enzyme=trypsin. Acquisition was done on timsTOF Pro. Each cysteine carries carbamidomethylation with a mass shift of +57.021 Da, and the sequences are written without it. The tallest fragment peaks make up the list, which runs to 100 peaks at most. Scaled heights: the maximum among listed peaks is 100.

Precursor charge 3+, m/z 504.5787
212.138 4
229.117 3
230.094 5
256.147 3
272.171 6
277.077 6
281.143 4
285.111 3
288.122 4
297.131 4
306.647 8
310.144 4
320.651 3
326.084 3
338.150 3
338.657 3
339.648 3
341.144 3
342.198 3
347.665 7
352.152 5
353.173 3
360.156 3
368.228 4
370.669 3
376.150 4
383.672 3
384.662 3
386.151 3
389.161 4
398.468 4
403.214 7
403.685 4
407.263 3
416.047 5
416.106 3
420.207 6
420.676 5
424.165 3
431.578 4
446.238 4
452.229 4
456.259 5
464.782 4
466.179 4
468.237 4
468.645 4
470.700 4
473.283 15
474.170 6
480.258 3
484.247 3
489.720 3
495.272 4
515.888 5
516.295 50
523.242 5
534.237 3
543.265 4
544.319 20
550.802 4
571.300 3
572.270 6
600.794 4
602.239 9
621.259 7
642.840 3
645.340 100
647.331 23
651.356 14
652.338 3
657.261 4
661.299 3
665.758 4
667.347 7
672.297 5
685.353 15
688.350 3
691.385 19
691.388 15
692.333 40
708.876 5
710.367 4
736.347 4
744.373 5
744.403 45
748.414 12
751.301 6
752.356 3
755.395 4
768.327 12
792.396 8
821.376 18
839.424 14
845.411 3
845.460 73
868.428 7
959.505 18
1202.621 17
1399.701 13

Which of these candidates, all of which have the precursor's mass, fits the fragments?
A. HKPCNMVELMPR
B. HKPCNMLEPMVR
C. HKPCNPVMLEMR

A = HKPCNMVELMPR. Count the b and y ions that match: 8 for A, 4 for B and 1 for C.

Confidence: 0.99
Identified fragments: 645.34 is y5, 516.30 is y4, 744.40 is y6, 768.33 is b6, 602.24 is int. PCNMV, 403.21 is y3, 272.17 is y2, 751.30 is b6-NH3, 523.24 is b4, 310.14 is b5-H2O++, 376.15 is b6-NH3++, 360.16 is int. MVE, 384.66 is b6++, 489.72 is b8-H2O++